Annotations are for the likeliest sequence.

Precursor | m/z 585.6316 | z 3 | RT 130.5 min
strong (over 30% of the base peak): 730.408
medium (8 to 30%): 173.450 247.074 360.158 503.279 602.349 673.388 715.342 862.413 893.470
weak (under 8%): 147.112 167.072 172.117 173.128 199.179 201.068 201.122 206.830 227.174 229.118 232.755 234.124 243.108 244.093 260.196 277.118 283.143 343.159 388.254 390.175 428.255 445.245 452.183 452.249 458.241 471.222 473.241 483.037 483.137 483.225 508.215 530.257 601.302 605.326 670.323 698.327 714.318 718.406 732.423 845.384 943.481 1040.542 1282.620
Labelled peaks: 147.112: y1 +K, 260.196: y2 +I, 388.254: y3 +Q, 503.279: y4 +D, 602.349: y5 +V, 673.388: y6 +A, 730.408: y7 +G, 893.470: y8 +Y, 1040.542: y9 +F, 247.074: b2 +MD, 360.158: b3 +I, 473.241: b4 +L, 530.257: b5 +G, 601.302: b6 +A, 715.342: b7 +N, 862.413: b8 +F, 845.384: b8-NH3, 445.245: a4, 199.179: IL-CO internal, 201.122: DI-CO internal, 227.174: IL internal, 229.118: DI internal, 243.108: GAN internal, 244.093: DQ internal, 343.159: VDQ internal, 390.175: GANF internal
Candidate: MDILGANFYGAVDQIK (0.99)
Modifications: none
Monoisotopic mass: 1753.8709 Da
Mass error: +1.2 ppm
Share of listed intensity explained: 73%
Backbone bonds with an ion: 14 of 15
Measured neutral mass: 1753.873 Da

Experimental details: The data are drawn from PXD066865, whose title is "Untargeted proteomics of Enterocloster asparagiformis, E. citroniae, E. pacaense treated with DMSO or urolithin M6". Proteolysis: trypsin. The instrument in this experiment was Orbitrap Fusion.